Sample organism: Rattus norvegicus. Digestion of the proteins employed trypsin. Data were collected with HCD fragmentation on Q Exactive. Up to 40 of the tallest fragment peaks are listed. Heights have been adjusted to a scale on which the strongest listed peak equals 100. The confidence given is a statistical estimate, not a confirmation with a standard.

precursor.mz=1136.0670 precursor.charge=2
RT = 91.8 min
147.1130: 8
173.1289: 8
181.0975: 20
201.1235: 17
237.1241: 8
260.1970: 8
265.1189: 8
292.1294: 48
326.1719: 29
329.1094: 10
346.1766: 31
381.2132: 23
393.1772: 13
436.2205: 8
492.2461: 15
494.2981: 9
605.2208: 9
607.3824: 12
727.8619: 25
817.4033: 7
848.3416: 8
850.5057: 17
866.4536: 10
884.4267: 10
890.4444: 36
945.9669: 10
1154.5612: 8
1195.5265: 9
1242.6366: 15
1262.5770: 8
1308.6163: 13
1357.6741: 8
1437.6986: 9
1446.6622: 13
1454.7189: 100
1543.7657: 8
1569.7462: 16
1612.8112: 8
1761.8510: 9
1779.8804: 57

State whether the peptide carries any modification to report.
No modification to report.

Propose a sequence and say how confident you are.
VTYQPLDPDNYDKDLSFIK, very high, 99%

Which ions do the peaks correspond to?
- y1+, 147.1130
- y2+, 260.1970
- y4+, 494.2981
- y5+, 607.3824
- y7+, 850.5057
- y10+, 1242.6366
- y11+, 1357.6741
- y12+, 1454.7189
- y12++, 727.8619
- y13+, 1569.7462
- y15+, 1779.8804
- y15++, 890.4444
- b2+, 201.1235
- b4+, 492.2461
- b7+, 817.4033
- y12-NH3+, 1437.6986
- y16-NH3++, 945.9669
- b3-H2O+, 346.1766
- a2+, 173.1289
- int TY-CO, 237.1241
- int TY, 265.1189
- int YQ, 292.1294
- int PLD, 326.1719
- int TYQ, 393.1772
- int PDNYD, 605.2208

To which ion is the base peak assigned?
The ion at m/z 1454.7189 is y12+, corresponding to the last 12 residues (PDNYDKDLSFIK), charge 1+.

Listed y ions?
y1, y2, y4, y5, y7, y10, y11, y12, y13 and y15.

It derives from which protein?
6-phosphofructo-2-kinase/fructose-2,6-bisphosphatase 2 (Pfkfb2, Q9JJH5), residues 202 to 220.